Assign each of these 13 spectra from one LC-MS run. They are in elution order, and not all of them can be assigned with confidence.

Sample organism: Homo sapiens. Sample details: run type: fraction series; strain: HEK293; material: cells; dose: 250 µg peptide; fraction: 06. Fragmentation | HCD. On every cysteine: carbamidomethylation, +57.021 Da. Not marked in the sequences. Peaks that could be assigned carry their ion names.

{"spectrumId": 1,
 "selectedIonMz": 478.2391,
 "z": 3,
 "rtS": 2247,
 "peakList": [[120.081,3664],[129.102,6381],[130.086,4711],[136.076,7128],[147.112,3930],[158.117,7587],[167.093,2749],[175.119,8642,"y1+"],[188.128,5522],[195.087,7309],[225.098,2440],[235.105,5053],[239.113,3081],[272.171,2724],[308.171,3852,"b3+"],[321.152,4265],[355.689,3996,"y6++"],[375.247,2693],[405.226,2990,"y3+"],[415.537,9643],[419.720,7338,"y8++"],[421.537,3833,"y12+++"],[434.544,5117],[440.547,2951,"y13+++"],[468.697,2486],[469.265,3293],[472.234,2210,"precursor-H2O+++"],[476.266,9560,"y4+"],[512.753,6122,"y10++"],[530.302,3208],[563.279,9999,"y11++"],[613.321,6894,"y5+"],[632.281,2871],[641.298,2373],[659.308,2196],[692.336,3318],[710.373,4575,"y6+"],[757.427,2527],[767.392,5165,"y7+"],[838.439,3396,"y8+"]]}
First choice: LGHTGEAGPHAMVR (prob. 0.99)
PTMs: none
Chemical formula: C60H97N21O18S
Error: -6.0 ppm
Explained intensity: 43%

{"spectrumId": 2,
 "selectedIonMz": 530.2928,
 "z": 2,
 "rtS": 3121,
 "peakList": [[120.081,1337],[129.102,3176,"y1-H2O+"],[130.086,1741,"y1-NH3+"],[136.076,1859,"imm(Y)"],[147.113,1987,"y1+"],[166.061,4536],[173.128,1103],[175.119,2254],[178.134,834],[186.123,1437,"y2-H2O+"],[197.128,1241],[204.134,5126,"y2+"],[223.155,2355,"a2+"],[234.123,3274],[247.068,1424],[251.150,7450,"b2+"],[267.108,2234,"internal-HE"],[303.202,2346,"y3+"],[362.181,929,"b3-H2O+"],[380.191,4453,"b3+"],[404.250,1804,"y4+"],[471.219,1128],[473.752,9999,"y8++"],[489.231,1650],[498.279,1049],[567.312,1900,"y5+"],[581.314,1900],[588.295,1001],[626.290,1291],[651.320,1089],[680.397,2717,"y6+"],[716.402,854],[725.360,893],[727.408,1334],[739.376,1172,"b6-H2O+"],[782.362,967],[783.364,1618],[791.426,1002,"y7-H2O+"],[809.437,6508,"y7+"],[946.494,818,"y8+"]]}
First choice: IHEIYTVGK (prob. 0.99)
PTMs: none
Chemical formula: C49H78N12O14
Error: -4.7 ppm
Explained intensity: 66%

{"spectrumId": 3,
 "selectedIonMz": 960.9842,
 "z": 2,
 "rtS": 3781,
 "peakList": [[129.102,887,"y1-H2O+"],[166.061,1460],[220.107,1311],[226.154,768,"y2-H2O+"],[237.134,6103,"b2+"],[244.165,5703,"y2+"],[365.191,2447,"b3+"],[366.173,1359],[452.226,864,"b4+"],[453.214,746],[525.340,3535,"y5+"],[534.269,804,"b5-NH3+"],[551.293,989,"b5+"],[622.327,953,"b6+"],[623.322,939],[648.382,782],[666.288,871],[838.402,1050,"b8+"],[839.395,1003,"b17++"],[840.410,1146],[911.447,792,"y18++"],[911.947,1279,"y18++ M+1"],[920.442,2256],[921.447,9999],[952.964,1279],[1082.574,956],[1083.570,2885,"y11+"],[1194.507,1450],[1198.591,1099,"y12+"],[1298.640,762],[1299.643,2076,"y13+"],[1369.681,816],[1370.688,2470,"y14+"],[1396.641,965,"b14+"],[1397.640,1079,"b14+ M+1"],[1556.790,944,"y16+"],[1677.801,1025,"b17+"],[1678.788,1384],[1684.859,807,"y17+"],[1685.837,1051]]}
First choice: VHQSVATDGPSSTQ[Deamidated]PALPK (prob. 0.99)
PTMs: deamidation on Q14
Chemical formula: C82H133N23O30
Error: -2.6 ppm
Explained intensity: 59%

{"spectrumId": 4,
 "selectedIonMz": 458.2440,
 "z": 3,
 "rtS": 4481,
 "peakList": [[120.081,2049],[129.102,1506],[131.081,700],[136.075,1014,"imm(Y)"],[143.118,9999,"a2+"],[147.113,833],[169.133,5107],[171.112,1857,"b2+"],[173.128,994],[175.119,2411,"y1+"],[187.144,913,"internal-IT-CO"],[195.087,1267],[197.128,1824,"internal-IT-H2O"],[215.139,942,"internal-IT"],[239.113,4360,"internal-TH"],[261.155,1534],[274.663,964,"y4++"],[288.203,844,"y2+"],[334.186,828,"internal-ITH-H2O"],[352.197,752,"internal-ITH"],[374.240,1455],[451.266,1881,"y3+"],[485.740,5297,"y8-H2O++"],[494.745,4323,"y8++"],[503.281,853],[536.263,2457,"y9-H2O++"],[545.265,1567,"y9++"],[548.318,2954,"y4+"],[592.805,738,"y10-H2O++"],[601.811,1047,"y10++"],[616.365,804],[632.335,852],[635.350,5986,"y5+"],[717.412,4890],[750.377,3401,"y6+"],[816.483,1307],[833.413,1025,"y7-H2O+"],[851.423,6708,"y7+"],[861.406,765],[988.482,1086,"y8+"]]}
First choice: GLITHTDSPYIR (prob. 0.99)
PTMs: none
Chemical formula: C61H97N17O19
Error: -3.3 ppm
Explained intensity: 72%

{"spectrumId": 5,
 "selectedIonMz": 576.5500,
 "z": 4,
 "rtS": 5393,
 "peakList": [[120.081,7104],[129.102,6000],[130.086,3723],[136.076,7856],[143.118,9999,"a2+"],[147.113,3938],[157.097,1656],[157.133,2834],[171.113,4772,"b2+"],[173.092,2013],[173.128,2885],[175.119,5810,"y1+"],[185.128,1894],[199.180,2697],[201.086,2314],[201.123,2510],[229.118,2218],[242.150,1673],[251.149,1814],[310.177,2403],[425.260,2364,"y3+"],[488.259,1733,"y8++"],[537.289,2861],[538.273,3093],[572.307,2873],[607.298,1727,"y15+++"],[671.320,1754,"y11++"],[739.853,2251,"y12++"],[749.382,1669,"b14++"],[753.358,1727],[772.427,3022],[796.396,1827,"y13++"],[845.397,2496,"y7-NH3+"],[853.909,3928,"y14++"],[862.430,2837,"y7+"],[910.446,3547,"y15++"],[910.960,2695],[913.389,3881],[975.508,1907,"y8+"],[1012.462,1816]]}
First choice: AVQALIDLHNHDLGENHHLR picked at isotope +1 (prob. 0.90)
PTMs: none
Chemical formula: C99H156N34O30
Explained intensity: 39%

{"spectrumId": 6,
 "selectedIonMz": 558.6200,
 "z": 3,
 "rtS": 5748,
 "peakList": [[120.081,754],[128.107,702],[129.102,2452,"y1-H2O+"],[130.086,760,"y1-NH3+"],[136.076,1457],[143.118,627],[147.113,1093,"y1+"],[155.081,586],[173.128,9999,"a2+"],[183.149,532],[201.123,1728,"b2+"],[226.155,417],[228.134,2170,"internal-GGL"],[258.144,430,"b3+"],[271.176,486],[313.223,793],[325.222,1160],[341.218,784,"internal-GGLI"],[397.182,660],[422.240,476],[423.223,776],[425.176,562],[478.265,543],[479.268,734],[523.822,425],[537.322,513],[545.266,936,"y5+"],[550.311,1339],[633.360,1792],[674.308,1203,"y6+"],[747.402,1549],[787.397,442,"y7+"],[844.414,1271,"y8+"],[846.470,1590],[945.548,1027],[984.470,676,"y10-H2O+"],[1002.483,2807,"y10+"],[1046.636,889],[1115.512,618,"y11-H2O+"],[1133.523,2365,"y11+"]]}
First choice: TVGGLIMGTGIESSSHK (prob. 0.99)
PTMs: none
Chemical formula: C70H120N20O25S
Error: -4.3 ppm
Explained intensity: 59%

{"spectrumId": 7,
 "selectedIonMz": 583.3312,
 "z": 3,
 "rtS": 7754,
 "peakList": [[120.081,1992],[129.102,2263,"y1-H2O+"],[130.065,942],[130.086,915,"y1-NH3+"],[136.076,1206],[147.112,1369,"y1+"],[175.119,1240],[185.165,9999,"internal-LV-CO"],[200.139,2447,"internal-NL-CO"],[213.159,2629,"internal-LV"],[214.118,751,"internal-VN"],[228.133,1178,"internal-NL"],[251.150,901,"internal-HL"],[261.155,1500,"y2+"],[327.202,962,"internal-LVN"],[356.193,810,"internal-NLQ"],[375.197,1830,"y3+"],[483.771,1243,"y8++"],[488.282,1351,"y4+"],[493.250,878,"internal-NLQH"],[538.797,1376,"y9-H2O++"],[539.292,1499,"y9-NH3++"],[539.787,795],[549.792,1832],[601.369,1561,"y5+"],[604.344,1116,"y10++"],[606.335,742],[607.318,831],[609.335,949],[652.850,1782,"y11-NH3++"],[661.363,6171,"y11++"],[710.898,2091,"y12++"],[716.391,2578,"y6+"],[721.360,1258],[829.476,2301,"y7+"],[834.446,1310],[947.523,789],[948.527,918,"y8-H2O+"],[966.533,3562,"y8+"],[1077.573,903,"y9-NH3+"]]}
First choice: GRLVNLQHLDLLNNK picked at isotope +1 (prob. 0.55) / GR[Deamidated]LVNLQHLDLLNNK (prob. 0.20) / GRLVN[Deamidated]LQHLDLLNNK (prob. 0.15)

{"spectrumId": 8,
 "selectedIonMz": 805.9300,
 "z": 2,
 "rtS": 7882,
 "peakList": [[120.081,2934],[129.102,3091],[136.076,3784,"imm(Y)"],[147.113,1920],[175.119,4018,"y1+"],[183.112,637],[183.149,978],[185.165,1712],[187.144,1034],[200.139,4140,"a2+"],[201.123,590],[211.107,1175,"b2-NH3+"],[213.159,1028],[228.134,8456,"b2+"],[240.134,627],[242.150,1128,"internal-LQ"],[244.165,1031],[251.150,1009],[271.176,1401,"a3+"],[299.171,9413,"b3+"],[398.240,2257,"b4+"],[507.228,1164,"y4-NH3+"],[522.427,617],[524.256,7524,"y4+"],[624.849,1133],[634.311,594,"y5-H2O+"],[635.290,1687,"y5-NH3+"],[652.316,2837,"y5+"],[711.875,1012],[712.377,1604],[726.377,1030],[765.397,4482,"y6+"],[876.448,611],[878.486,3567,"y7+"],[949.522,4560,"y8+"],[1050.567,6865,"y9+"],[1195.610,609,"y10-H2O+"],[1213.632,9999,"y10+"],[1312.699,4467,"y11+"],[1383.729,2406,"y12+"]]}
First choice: NLAVYTALLQPHDR (prob. 0.99)
PTMs: none
Chemical formula: C72H115N21O21
Error: -7.6 ppm
Explained intensity: 79%

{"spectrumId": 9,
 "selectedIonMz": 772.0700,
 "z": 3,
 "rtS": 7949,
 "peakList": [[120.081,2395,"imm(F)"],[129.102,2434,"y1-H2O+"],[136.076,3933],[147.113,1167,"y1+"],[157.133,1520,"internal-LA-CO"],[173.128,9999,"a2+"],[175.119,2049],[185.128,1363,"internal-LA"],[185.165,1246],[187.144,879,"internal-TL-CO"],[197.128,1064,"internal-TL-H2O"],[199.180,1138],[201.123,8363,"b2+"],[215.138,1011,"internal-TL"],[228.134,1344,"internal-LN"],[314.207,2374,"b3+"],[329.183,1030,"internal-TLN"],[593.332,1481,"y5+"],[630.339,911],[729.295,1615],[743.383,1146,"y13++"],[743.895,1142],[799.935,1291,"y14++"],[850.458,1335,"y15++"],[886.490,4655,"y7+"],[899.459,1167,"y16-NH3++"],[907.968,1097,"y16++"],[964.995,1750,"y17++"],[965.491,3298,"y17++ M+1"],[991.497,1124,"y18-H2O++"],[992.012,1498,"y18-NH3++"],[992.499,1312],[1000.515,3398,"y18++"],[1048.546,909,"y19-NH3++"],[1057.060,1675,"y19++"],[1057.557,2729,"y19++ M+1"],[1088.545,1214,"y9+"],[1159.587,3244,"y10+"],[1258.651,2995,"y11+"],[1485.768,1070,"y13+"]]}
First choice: SLLANDTLNIVASDHRPFTTK picked at isotope +1 (prob. 0.60) / SLLAN[Deamidated]DTLNIVASDHRPFTTK (prob. 0.25)
The extra dalton could be deamidation or an isotope peak.

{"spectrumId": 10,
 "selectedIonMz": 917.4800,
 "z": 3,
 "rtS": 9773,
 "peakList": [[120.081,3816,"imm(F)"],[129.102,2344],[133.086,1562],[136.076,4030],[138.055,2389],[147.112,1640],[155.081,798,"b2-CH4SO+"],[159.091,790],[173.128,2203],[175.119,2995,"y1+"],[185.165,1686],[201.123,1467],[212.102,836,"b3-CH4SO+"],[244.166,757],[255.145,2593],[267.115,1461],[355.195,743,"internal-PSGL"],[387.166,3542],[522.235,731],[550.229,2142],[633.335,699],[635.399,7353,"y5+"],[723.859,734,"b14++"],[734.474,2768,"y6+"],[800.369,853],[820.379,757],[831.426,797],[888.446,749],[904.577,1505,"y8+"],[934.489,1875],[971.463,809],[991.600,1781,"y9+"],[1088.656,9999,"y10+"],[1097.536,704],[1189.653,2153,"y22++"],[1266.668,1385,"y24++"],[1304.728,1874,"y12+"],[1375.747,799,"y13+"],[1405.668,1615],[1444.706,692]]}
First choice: AM[Oxidation]GPPPTPHFNVLADTPSGLVPLHLR (prob. 0.90)
PTMs: oxidation on M2
Chemical formula: C125H196N34O34S
Error: -7.0 ppm
Explained intensity: 50%

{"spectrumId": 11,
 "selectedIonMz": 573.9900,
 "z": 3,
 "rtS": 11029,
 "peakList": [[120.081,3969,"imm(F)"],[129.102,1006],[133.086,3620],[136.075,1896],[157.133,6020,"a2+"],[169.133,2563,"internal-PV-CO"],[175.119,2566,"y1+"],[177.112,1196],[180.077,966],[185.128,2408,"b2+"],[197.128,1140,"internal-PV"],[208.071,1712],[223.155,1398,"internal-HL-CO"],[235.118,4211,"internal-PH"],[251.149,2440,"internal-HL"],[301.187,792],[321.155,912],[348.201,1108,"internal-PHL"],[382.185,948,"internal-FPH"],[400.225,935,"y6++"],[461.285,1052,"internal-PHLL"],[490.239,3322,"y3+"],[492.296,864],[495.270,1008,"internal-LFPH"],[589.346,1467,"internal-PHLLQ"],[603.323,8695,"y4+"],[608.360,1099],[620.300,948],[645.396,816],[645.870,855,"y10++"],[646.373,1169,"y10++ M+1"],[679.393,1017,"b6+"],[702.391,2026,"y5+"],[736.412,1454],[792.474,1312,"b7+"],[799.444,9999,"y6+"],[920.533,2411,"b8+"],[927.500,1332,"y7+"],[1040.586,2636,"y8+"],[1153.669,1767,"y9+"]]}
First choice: ALFPHLLQPVLWER picked at isotope +1 (prob. 0.90)
PTMs: none
Chemical formula: C84H127N21O18
Explained intensity: 80%

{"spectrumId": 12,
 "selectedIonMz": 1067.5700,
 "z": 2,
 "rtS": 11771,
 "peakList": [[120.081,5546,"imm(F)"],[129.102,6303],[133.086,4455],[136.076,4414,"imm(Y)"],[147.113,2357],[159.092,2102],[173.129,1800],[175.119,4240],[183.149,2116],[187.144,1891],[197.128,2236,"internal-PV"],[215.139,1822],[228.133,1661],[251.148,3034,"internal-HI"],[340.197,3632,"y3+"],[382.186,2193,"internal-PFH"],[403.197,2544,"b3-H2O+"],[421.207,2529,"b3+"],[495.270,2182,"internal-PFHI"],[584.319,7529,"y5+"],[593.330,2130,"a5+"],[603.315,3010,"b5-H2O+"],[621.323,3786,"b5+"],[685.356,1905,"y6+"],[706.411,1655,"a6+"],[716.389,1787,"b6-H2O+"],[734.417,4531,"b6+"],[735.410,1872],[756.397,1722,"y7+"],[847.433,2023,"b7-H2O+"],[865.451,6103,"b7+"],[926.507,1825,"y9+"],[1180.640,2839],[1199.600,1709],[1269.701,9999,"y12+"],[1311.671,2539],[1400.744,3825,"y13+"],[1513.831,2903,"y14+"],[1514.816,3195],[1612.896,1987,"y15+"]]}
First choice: KYETVIMPVFGIATPFHIA (prob. 0.99)
PTMs: none
Chemical formula: C103H156N22O25S
Error: -3.7 ppm
Explained intensity: 68%

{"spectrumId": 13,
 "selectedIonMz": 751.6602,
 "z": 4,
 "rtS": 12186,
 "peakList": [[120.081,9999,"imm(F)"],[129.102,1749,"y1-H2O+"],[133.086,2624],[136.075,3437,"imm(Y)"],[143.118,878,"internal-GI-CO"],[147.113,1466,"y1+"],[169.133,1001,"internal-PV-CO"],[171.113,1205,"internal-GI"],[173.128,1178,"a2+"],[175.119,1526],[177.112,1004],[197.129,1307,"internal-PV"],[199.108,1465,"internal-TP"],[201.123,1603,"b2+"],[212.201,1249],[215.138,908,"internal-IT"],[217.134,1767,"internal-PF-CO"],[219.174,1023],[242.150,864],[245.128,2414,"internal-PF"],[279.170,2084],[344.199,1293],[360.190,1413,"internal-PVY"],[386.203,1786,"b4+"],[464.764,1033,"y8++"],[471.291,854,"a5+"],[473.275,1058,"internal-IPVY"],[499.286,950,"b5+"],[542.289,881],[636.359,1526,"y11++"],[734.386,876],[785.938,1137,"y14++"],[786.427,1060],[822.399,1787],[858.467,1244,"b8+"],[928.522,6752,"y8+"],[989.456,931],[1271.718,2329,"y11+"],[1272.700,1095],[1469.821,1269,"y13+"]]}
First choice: ISQGIPVYLFSDITPTPFVPFTVSHLK (prob. 0.90)
PTMs: none
Chemical formula: C145H219N31O38
Error: -1.3 ppm
Explained intensity: 74%